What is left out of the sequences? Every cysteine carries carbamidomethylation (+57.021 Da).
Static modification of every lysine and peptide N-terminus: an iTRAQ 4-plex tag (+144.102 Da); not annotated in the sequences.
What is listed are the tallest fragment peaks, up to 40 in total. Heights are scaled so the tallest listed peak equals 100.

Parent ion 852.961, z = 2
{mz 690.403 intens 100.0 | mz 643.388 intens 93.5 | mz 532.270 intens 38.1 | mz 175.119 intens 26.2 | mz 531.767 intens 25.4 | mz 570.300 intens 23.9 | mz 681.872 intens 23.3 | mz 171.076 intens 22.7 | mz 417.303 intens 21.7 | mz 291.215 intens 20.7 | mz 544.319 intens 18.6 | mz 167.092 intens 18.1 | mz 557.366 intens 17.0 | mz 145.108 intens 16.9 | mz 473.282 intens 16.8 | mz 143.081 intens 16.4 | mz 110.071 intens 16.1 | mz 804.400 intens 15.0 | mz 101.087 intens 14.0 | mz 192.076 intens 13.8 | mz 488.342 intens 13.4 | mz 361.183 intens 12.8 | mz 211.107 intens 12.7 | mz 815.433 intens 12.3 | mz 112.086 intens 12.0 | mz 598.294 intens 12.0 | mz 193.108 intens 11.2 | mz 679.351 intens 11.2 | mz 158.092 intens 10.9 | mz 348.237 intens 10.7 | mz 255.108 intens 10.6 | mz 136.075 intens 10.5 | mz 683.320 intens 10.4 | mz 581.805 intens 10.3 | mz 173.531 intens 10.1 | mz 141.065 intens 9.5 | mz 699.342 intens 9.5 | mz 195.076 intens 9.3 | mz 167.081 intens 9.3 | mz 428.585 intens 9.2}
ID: KASDAEGDVAALNR
Reliability: almost certain, 99%
Modifications: only the fixed ones
Elemental formula: C65[13C]6H121N21[15N]2O25
Share of listed intensity explained: 52%
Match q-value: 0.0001
Order not fixed by the main ion series: S3-D4, A5-E6, G7-D8, A11-N13
What each peak is:
  690.403 b_4
  643.388 y_6
  175.119 y_1
  531.767 b_8++
  417.303 b_1
  544.319 y_5
  557.366 b_3-H2O
  145.108 whole tag
  473.282 y_4
  143.081 AA internal
  488.342 b_2
  815.433 y_8
  112.086 imm R-NH3
  158.092 y_1-NH3

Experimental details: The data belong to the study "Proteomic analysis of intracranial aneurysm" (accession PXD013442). Origin (species): Homo sapiens. The sample: material: brain vessel tissue; groups in itraq mix: control and three intracranial aneurysm subgroups (pooled). Protease: trypsin. The peptide ions were fragmented by HCD; the mass spectrometer was LTQ Orbitrap.